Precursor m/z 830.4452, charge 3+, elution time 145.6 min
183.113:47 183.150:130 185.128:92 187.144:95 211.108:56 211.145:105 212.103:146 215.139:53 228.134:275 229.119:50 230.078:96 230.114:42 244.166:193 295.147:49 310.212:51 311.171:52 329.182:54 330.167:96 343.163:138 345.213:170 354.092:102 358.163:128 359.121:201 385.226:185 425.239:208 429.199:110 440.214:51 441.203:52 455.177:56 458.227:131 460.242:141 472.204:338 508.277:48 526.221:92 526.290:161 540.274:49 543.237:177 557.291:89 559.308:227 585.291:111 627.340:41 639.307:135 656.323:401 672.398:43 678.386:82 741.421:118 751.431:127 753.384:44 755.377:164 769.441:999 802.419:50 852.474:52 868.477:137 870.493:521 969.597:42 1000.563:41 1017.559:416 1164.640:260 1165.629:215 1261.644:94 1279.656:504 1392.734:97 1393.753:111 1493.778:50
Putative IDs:
  INDEIALVQTLDFFTPIVDTPK - 99%
Mods: none; Formula: C115H181N25O36; Calculated mass: 2488.3101 Da; Error: +1.5 ppm; Bonds covered: 18 of 21; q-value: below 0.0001; Taxon: Bdellovibrio bacteriovorus; Neutral mass: 2488.314 Da
Ion assignments:
internal PI-CO: 183.150
internal IA: 185.128
internal TL-CO: 187.144
b2-NH3: 211.108
internal PI: 211.145
internal QT-H2O: 212.103
internal TL: 215.139
b2: 228.134
internal LD: 229.119
internal ND: 230.078
internal QT: 230.114
y2: 244.166
internal FF: 295.147
internal PIV: 310.212
internal VQT-H2O: 311.171
internal VQT: 329.182
internal TLD: 330.167
b3: 343.163
y3: 345.213
internal DEI: 358.163
internal NDE: 359.121
y7++: 385.226
internal PIVD: 425.239
internal DEIA: 429.199
b4-NH3: 455.177
internal QTLD: 458.227
y4: 460.242
b4: 472.204
internal PIVDT: 526.290
a5: 557.291
y5: 559.308
b5: 585.291
b6-NH3: 639.307
b6: 656.323
y6: 672.398
y7-H2O: 751.431
y7: 769.441
y14-H2O++: 802.419
y8-H2O: 852.474
b8: 868.477
y8: 870.493
y18-H2O++: 1000.563
y9: 1017.559
y10: 1164.640
y11-H2O: 1261.644
y11: 1279.656
y12: 1392.734
y13: 1493.778

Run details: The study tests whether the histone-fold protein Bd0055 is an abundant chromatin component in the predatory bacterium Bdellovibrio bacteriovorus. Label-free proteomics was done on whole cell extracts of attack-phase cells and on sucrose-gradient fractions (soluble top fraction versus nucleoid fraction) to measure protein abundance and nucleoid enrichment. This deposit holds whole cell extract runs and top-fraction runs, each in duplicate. Protein digestion was performed with trypsin. The fragments were produced by HCD.